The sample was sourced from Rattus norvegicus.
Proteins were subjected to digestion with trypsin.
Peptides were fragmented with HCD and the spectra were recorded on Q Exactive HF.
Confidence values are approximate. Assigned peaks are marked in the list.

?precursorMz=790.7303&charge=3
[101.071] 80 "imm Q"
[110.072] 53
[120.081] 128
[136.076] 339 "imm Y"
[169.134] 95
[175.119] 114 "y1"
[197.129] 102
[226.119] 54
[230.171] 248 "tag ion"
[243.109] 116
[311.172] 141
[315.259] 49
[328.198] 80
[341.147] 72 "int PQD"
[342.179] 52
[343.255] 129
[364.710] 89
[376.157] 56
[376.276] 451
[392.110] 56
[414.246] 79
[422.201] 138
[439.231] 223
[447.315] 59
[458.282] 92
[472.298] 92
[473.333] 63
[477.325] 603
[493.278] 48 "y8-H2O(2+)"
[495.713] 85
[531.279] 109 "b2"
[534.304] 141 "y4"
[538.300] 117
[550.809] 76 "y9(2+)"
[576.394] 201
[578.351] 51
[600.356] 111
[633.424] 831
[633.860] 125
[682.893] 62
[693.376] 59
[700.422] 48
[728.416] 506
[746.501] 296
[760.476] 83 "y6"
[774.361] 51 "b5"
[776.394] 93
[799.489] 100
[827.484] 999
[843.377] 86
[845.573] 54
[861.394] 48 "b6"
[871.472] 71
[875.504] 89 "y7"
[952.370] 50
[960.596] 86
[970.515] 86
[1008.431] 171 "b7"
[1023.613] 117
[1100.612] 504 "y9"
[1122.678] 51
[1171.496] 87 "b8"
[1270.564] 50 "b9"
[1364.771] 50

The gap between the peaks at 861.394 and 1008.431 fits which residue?
The gap equals 147.037 and corresponds to methionine (M) with oxidation, which has a residue mass of 147.035.

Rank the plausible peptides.
[+229.1629]-WN[+0.9840]GEGSM[+15.9949]YVPQDLLPVYR
Match probability: 0.98